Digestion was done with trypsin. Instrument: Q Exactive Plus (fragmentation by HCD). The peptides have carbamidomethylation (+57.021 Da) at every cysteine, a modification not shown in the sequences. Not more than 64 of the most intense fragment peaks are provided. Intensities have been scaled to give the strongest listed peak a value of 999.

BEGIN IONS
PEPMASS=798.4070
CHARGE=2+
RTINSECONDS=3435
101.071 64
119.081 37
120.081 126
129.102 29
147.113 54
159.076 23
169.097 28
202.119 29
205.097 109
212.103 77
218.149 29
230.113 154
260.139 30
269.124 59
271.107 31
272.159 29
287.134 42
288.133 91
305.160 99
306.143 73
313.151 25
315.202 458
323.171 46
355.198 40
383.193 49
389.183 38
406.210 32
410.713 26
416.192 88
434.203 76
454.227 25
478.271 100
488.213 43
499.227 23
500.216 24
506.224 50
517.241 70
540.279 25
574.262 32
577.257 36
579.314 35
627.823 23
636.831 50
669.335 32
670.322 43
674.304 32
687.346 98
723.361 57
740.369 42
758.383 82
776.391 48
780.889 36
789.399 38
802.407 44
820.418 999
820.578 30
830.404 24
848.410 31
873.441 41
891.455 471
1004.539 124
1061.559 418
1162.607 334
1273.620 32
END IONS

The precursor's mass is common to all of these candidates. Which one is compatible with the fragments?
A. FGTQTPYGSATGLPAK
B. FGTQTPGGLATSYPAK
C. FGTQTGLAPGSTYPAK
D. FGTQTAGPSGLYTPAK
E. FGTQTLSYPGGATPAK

The peptide is FGTQTGLAPGSTYPAK (C). Totals of matched b and y ions: 8 for A, 9 for B, 16 for C, 9 for D and 8 for E.

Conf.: very strong
Peak labels: 820.418 [y8] | 891.455 [y9] | 315.202 [y3] | 1061.559 [y11] | 1162.607 [y12] | 230.113 [int(TQ)] | 120.081 [immonium F] | 1004.539 [y10] | 205.097 [b2] | 687.346 [b7-18] | 288.133 [b3-18] | 416.192 [b4-18] | 758.383 [b8-18] | 212.103 [int(TQ-18)] | 434.203 [b4] | 306.143 [b3] | 517.241 [b5-18] | 101.071 [immonium Q] | 269.124 [int(GTQ-18)] | 723.361 [y7] | 147.113 [y1] | 506.224 [int(PGSTY)] | 636.831 [y13-18^2+] | 776.391 [b8] | 802.407 [y8-18] | 287.134 [int(GTQ)] | 873.441 [b9] | 789.399 [parent-18^2+] | 579.314 [y5] | 574.262 [b6-18] | 406.210 [a4] | 218.149 [y2] | 129.102 [y1-18] | 272.159 [int(TGL)] | 202.119 [int(TQ-28)] | 169.097 [int(AP)] | 410.713 [y8^2+] | 313.151 [int(APGS)] | 159.076 [int(GT)]